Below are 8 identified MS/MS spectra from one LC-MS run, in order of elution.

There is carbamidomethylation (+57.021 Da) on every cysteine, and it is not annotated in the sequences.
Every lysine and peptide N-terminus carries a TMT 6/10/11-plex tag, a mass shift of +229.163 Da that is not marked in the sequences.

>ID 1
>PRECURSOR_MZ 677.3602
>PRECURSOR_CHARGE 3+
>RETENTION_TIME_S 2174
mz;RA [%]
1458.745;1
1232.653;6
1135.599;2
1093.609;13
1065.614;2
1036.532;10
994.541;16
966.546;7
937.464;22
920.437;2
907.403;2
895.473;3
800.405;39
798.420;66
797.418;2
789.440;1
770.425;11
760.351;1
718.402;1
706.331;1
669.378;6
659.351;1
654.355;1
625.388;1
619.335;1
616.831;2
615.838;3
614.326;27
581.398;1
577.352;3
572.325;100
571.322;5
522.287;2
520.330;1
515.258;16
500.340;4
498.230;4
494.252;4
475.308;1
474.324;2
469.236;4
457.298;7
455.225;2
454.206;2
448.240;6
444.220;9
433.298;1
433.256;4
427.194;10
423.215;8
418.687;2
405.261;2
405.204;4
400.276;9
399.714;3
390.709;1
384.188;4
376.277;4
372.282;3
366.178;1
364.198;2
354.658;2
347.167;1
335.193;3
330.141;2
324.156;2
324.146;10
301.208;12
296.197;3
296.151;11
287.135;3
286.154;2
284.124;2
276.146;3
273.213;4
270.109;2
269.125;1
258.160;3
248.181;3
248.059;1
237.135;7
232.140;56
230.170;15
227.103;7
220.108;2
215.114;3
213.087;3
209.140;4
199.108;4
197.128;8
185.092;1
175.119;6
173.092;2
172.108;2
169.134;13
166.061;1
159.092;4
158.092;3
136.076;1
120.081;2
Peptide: AVGDPEPVVHWVAPDGR
ID confidence: high
Also possible: none in contention
Precursor error: +0.2 ppm
Fragment matches: 158.092 = y1-NH3; 159.092 = immonium W; 169.134 = int(PV-CO); 175.119 = y1; 185.092 = int(DP-CO); 197.128 = int(PV); 199.108 = int(PE-CO); 209.140 = int(VH-CO); 213.087 = int(DP); 215.114 = y2-NH3; 227.103 = int(PE); 230.170 = whole tag; 232.140 = y2; 237.135 = int(VH); 258.160 = int(WV-CO); 270.109 = int(GDP); 273.213 = a1; 284.124 = int(APD); 286.154 = int(WV); 296.151 = int(HW-CO); 296.197 = int(PVV); 301.208 = b1; 324.146 = int(HW); 324.156 = int(PEP); 330.141 = y3-NH3; 347.167 = y3; 372.282 = a2; 400.276 = b2; 423.215 = int(VHW); 427.194 = y4-NH3; 433.256 = int(PVVH); 444.220 = y4; 457.298 = b3; 469.236 = y8²⁺; 494.252 = int(HWVA); 498.230 = y5-NH3; 515.258 = y5; 572.325 = b4; 614.326 = y6; 615.838 = b10²⁺; 616.831 = y11²⁺; 619.335 = int(PVVHW); 659.351 = int(PEPVVH); 669.378 = b5; 718.402 = int(PVVHWV); 770.425 = a6; 798.420 = b6; 800.405 = y7; 895.473 = b7; 920.437 = y8-NH3; 937.464 = y8; 966.546 = a8; 994.541 = b8; 1036.532 = y9; 1065.614 = a9; 1093.609 = b9; 1135.599 = y10; 1232.653 = y11; 1458.745 = y13

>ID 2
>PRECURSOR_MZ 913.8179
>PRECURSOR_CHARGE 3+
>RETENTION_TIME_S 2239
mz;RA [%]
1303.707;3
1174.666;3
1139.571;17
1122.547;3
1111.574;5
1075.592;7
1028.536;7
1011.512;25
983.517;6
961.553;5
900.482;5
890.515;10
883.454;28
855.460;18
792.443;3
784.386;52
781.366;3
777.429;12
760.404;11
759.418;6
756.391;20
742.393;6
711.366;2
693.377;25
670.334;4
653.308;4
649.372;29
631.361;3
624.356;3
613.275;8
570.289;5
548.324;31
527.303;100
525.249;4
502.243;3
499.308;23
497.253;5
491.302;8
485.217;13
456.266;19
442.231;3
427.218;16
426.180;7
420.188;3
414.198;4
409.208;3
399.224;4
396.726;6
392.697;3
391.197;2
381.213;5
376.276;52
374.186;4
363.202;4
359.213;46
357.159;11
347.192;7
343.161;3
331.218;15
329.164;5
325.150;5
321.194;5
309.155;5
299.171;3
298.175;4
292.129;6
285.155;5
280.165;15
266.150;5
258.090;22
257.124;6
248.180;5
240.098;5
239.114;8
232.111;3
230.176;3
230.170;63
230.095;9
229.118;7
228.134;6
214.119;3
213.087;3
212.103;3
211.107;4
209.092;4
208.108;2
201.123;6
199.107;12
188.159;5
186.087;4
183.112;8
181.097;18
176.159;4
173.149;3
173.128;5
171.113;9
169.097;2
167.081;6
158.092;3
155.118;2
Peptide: EPAPCVQQPTVEVNALQTGDK
ID confidence: high
Also possible: none in contention
Precursor error: +0.1 ppm | From protein: Breast carcinoma-amplified sequence 1 homolog (Bcas1, Q3ZB98) | Species: Rattus norvegicus
Fragment matches: 158.092 = int(NA-CO); 169.097 = int(PA); 171.113 = int(PT-CO); 173.128 = int(TV-CO); 181.097 = int(PT-H2O); 183.112 = int(TV-H2O); 186.087 = int(NA); 199.107 = int(PT); 201.123 = int(TV); 211.107 = int(VE-H2O); 214.119 = int(VN); 228.134 = int(VQ); 229.118 = int(VE); 230.095 = int(PC-CO); 230.170 = whole tag; 257.124 = int(QQ); 258.090 = int(PC); 266.150 = y3-NH3²⁺; 280.165 = int(PTV-H2O); 285.155 = int(VNA); 298.175 = int(PTV); 299.171 = int(NAL); 325.150 = int(EVN-H2O); 331.218 = a1; 343.161 = int(EVN); 357.159 = int(PCV); 359.213 = b1; 376.276 = y1; 414.198 = int(EVNA); 426.180 = int(PAPC); 427.218 = int(PTVE); 442.231 = int(VEVN); 456.266 = b2; 485.217 = int(PCVQ); 491.302 = y2; 499.308 = a3; 525.249 = int(PAPCV); 527.303 = b3; 548.324 = y3; 613.275 = int(PCVQQ); 624.356 = b4; 631.361 = y4-H2O; 649.372 = y4; 653.308 = int(PAPCVQ); 693.377 = y11-NH3²⁺; 756.391 = a5; 759.418 = y5-H2O; 760.404 = y5-NH3; 777.429 = y5; 784.386 = b5; 855.460 = a6; 883.454 = b6; 890.515 = y6; 961.553 = y7; 983.517 = a7; 1011.512 = b7; 1075.592 = y8; 1111.574 = a8; 1122.547 = b8-NH3; 1139.571 = b8; 1174.666 = y9; 1303.707 = y10

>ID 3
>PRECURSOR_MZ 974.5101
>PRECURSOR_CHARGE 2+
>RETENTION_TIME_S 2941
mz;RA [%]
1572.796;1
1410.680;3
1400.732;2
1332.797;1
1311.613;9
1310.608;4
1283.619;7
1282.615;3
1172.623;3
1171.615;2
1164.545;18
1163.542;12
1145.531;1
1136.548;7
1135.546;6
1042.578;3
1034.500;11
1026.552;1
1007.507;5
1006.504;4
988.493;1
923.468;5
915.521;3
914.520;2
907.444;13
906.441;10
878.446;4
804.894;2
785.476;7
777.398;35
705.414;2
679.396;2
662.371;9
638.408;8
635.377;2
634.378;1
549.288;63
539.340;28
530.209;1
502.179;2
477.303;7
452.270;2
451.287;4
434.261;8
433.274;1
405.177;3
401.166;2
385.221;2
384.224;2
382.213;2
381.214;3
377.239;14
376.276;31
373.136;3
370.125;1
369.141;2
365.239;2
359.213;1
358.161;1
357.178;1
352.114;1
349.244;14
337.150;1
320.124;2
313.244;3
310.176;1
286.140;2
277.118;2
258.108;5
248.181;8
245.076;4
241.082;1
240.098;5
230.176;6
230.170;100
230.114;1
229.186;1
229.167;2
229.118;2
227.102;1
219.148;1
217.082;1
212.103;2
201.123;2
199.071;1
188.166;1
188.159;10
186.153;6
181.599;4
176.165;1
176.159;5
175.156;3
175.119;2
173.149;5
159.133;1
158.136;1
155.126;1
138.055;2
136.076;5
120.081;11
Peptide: FGDLDEQEFVYK
ID confidence: high
Also possible: none in contention
Precursor error: +1.3 ppm
Fragment matches: 120.081 = immonium F; 136.076 = immonium Y; 201.123 = int(DL-CO); 217.082 = int(DE-CO); 229.118 = int(DL); 230.114 = int(EQ-CO); 230.170 = whole tag; 240.098 = int(EQ-H2O); 245.076 = int(DE); 258.108 = int(EQ); 277.118 = int(EF); 286.140 = int(GDL); 349.244 = a1; 358.161 = int(LDE); 373.136 = int(DEQ); 376.276 = y1; 377.239 = b1; 401.166 = int(GDLD); 405.177 = int(QEF); 434.261 = b2; 502.179 = int(DEQE); 539.340 = y2; 549.288 = b3; 634.378 = a4; 638.408 = y3; 662.371 = b4; 777.398 = b5; 785.476 = y4; 878.446 = a6; 906.441 = b6; 914.520 = y5; 1006.504 = a7; 1007.507 = a7 isotope; 1034.500 = b7; 1042.578 = y6; 1135.546 = a8; 1136.548 = a8 isotope; 1145.531 = b8-H2O; 1163.542 = b8; 1171.615 = y7; 1282.615 = a9; 1310.608 = b9

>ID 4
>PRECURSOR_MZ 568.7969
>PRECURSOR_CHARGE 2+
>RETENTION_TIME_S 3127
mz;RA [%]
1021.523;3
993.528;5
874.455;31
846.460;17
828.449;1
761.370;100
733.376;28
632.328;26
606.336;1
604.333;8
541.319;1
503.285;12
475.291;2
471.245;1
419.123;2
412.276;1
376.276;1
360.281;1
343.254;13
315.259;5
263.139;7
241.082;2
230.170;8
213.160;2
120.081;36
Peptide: ICEELFP
ID confidence: high
Also possible: none in contention
Precursor error: +0.5 ppm | From protein: Phosphomannomutase (Pmm2, B5DF46) | Species: Rattus norvegicus
Fragment matches: 120.081 = immonium F; 230.170 = whole tag; 263.139 = y2; 315.259 = a1; 343.254 = b1; 419.123 = int(CEE); 475.291 = a2; 503.285 = b2; 604.333 = a3; 632.328 = b3; 733.376 = a4; 761.370 = b4; 846.460 = a5; 874.455 = b5; 993.528 = a6; 1021.523 = b6

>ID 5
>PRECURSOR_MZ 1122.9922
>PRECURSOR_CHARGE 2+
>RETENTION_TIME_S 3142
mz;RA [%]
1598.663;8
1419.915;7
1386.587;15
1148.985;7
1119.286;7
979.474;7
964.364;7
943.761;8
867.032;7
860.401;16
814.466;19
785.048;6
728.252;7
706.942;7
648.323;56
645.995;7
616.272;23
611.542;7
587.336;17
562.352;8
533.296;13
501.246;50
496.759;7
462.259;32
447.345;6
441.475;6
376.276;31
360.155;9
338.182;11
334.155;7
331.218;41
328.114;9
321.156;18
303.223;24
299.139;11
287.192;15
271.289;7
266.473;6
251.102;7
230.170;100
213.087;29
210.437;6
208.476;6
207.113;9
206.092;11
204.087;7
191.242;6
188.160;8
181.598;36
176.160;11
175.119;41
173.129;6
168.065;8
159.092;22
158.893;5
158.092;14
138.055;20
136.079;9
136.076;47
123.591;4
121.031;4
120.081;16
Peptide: TMADPDFWAYSDDYYR
ID confidence: high
Also possible: none in contention
Precursor error: +1.1 ppm | From protein: RING-type E3 ubiquitin transferase (Pja1, A0A8I6AEG5) | Species: Rattus norvegicus
Fragment matches: 120.081 = immonium F; 136.076 = immonium Y; 158.092 = y1-NH3; 159.092 = immonium W; 175.119 = y1; 213.087 = int(DP); 230.170 = whole tag; 251.102 = int(YS); 303.223 = a1; 321.156 = y2-NH3; 328.114 = int(DPD); 331.218 = b1; 334.155 = int(FW); 338.182 = y2; 360.155 = int(PDF); 462.259 = b2; 501.246 = y3; 533.296 = b3; 616.272 = y4; 648.323 = b4; 860.401 = b6; 964.364 = y7-NH3

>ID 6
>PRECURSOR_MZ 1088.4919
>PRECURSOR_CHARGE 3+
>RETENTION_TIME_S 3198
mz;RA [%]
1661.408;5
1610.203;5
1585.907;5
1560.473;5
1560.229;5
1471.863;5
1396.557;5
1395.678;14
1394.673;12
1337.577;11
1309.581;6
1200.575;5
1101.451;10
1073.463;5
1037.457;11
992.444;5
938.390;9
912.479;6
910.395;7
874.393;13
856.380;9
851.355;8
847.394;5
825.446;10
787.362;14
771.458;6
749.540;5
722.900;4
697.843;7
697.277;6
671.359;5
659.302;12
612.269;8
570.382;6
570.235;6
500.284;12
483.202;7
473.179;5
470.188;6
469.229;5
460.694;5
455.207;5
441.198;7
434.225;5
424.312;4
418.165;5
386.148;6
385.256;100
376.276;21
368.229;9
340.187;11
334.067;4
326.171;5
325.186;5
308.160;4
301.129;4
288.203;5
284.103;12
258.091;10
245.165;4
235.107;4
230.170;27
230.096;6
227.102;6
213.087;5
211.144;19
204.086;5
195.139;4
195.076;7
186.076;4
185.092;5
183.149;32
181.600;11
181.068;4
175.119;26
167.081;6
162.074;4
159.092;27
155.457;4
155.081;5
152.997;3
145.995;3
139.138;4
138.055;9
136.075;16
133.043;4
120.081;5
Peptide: GM(ox)CEQSYWNPLEEPPCQSPLDDPLR
ID confidence: high
Also possible: none in contention
Precursor error: -1.0 ppm | From protein: Tetratricopeptide repeat protein 7B (Ttc7b, A0A8I6A7F1) | Species: Rattus norvegicus
Fragment matches: 133.043 = immonium C(cam); 136.075 = immonium Y; 159.092 = immonium W; 175.119 = y1; 230.170 = whole tag; 288.203 = y2; 308.160 = y5²⁺; 325.186 = int(NPL); 326.171 = int(PLD); 340.187 = int(PLE); 368.229 = y3-NH3; 385.256 = y3; 386.148 = int(PCQ); 434.225 = b2; 441.198 = int(PLDD); 469.229 = int(PLEE); 473.179 = int(PCQS); 483.202 = int(PPCQ); 500.284 = y4; 570.235 = int(PPCQS); 659.302 = b4-CH4SO; 697.843 = y12²⁺; 787.362 = b5-CH4SO; 825.446 = y7; 851.355 = b5; 874.393 = b6-CH4SO; 910.395 = a6; 912.479 = y8; 938.390 = b6; 1037.457 = b7-CH4SO; 1073.463 = a7; 1101.451 = b7; 1200.575 = y10; 1337.577 = b9-CH4SO; 1394.673 = y12; 1395.678 = y12 isotope

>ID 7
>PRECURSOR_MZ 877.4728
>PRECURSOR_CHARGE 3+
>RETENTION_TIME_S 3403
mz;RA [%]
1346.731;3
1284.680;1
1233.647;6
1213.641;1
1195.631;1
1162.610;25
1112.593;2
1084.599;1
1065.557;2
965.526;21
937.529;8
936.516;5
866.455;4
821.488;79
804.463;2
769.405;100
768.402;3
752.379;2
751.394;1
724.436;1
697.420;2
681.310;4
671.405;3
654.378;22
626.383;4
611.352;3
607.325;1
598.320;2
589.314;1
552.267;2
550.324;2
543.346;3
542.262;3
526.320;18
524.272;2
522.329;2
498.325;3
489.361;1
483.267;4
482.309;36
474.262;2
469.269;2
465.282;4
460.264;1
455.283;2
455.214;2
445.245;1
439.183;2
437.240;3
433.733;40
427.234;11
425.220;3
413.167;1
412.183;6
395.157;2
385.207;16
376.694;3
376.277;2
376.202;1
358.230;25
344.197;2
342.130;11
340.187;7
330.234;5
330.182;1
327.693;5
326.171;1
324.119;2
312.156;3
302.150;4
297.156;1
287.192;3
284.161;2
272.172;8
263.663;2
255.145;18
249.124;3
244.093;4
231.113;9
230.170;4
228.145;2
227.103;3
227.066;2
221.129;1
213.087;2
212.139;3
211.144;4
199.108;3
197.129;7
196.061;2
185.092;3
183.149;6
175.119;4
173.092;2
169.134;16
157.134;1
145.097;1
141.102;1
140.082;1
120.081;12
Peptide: GAPAQDPVFTALAPEDPLEPLPR
ID confidence: high
Also possible: none in contention
Precursor error: +0.4 ppm | From protein: UPF0449 protein C19orf25 homolog (Q6AY72) | Species: Rattus norvegicus
Fragment matches: 120.081 = immonium F; 145.097 = int(TA-CO); 169.134 = int(PV-CO); 173.092 = int(TA); 175.119 = y1; 183.149 = int(PL-CO); 185.092 = int(DP-CO); 197.129 = int(PV); 199.108 = int(PE-CO); 211.144 = int(PL); 213.087 = int(DP); 221.129 = int(FT-CO); 227.103 = int(PE); 230.170 = whole tag; 231.113 = int(FT-H2O); 244.093 = int(QD); 249.124 = int(FT); 255.145 = y2-NH3; 272.172 = y2; 287.192 = b1; 297.156 = int(PAQ); 312.156 = int(DPV); 324.119 = int(PED-H2O); 326.171 = int(DPL); 330.234 = a2; 340.187 = int(PLE); 342.130 = int(PED); 344.197 = int(PVF); 358.230 = b2; 412.183 = int(PAQD); 413.167 = int(APED); 437.240 = int(PLEP); 439.183 = int(PEDP); 445.245 = int(PVFT); 455.214 = int(EDPL); 455.283 = b3; 465.282 = y4-NH3; 482.309 = y4; 498.325 = a4; 524.272 = y9-H2O²⁺; 526.320 = b4; 550.324 = int(PLEPL); 552.267 = int(PEDPL); 611.352 = y5; 626.383 = a5; 654.378 = b5; 681.310 = int(PEDPLE); 724.436 = y6; 751.394 = b6-H2O; 752.379 = b6-NH3; 769.405 = b6; 804.463 = y7-NH3; 821.488 = y7; 866.455 = b7; 936.516 = y8; 937.529 = a8; 965.526 = b8; 1065.557 = y9; 1084.599 = a9; 1112.593 = b9; 1162.610 = y10; 1195.631 = b10-H2O; 1213.641 = b10; 1233.647 = y11; 1284.680 = b11; 1346.731 = y12

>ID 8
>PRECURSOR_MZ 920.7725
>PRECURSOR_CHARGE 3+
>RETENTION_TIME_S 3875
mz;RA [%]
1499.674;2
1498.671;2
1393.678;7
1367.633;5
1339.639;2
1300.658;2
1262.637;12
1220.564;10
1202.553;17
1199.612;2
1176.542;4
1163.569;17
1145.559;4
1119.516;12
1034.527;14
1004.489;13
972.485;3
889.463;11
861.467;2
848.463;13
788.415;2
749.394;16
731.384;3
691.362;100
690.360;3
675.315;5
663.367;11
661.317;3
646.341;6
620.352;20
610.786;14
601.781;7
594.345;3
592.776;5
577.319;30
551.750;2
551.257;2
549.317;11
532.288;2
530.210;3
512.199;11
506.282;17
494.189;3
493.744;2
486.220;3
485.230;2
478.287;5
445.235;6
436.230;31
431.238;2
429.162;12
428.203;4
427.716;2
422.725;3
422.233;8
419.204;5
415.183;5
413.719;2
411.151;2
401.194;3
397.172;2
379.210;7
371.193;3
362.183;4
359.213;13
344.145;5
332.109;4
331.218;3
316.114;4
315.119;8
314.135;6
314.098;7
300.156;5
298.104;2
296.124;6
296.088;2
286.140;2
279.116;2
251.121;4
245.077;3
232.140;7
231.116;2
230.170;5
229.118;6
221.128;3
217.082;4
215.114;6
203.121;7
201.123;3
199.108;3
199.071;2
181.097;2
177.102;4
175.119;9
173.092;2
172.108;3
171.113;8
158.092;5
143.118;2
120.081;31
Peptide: EFANPTDDTFMVEDAVEAIGFGR
ID confidence: high
Also possible: none in contention
Precursor error: +0.2 ppm | From protein: Synaptic vesicle 2-related protein (Svop, Q9Z2I7) | Species: Rattus norvegicus
Fragment matches: 120.081 = immonium F; 143.118 = int(AV-CO); 158.092 = y1-NH3; 171.113 = int(AV); 175.119 = y1; 181.097 = int(PT-H2O); 199.071 = int(TD-H2O); 199.108 = int(PT); 201.123 = int(VE-CO); 203.121 = int(MV-CO); 215.114 = y2-NH3; 217.082 = int(TD); 229.118 = int(VE); 230.170 = whole tag; 231.116 = int(MV); 232.140 = y2; 245.077 = int(ED); 251.121 = int(FM-CO); 279.116 = int(FM); 286.140 = int(DAV); 296.124 = int(PTD-H2O); 298.104 = int(EDA-H2O); 300.156 = int(AVE); 314.098 = int(TDD-H2O); 314.135 = int(PTD); 316.114 = int(EDA); 331.218 = a1; 332.109 = int(TDD); 344.145 = int(VED); 359.213 = b1; 362.183 = y3-NH3; 371.193 = int(AVEA); 379.210 = y3; 415.183 = int(VEDA); 419.204 = y4-NH3; 429.162 = int(PTDD); 436.230 = y4; 478.287 = a2; 506.282 = b2; 530.210 = int(PTDDT); 532.288 = y5-NH3; 549.317 = y5; 577.319 = b3; 620.352 = y6; 663.367 = a4; 691.362 = b4; 731.384 = y7-H2O; 749.394 = y7; 788.415 = b5; 848.463 = y8; 861.467 = a6; 889.463 = b6; 1004.489 = b7; 1034.527 = y10; 1119.516 = b8; 1145.559 = y11-H2O; 1163.569 = y11; 1202.553 = b9-H2O; 1220.564 = b9; 1262.637 = y12; 1339.639 = a10; 1367.633 = b10; 1393.678 = y13; 1498.671 = b11; 1499.674 = b11 isotope

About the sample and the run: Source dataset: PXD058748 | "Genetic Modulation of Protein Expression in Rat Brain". The sample derives from Rattus norvegicus. Protease: trypsin. The peptide ions were fragmented by HCD; the mass spectrometer was Orbitrap Fusion.